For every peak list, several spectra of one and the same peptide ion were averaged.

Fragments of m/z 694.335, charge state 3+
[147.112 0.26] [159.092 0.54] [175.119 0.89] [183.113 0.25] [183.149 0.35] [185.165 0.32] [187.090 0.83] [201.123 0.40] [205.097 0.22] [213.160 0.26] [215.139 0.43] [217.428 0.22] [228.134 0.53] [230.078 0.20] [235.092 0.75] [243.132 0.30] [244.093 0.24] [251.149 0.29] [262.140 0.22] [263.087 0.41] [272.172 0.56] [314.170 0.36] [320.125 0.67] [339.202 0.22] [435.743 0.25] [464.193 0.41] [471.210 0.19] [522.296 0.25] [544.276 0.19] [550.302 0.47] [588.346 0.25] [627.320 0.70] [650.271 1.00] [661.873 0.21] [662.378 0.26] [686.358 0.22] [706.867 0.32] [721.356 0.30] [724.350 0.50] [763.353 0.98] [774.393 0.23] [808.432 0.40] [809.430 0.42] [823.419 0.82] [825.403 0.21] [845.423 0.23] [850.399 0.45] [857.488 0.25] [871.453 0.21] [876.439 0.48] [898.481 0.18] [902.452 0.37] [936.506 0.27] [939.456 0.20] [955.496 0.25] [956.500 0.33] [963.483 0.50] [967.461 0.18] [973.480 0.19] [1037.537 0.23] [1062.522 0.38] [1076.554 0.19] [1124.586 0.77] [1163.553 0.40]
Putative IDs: {"FGDLDQNKTWLLWC[Carbamidomethyl]ER": 0.99}
Chemical formula: C94H137N25O27S
Calculated mass: 2079.9836 Da
Explained intensity: 24%
Cleavages seen: 9 of 15
Protein match: tRNA sulfurtransferase (thiI, P77718)
Residues: 443-458
Order not fixed by the main ion series: L4-T9, C14-E15
Identified fragments: 159.092: imm(W) | 175.119: y1 | 205.097: b2 | 320.125: b3 | 464.193: y3 | 650.271: y4 | 763.353: y5 | 876.439: y6 | 967.461: y15 2+ | 1062.522: y7

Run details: The sample comes from Escherichia coli. These are HCD spectra.